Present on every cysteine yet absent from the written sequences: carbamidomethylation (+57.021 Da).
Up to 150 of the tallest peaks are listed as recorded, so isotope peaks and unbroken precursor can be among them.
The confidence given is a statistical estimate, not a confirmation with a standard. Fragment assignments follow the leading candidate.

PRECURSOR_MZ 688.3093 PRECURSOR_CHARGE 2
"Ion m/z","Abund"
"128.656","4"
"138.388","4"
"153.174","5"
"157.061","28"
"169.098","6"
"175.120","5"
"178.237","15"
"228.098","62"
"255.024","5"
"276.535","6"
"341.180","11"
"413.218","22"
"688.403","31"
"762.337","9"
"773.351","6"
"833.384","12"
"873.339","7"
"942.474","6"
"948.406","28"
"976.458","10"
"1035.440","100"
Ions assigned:
413.22 → y3 +HEK
762.34 → y6 +SFD
833.38 → y7 +A
948.41 → y8 +D
1035.44 → y9 +S
157.06 → b1 +[Formyl]-Q
228.10 → b2 +A
341.18 → b3 +L
Proposed peptides:
1) [Formyl]-QALSDASFDHEK, probability 90%
Calculated monoisotopic mass: 1374.6052 Da
Mass error: -0.8 ppm
Bonds covered: 7 of 11
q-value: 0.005
Neutral mass: 1374.604 Da
Residues the ladder does not order: S7-D9, H10-K12

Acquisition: Organisms in this study: Spodoptera frugiperda and Trichoplusia ni. Sample conditions: strain: High Five; material: cells; extract: tryptic peptides, high pH reversed-phase prefractionated; method: MaxQuant Andromeda peak list, HCD FTMS. Peptides were generated by digestion with trypsin. The software merged each recognised isotope cluster into one peak at charge 1.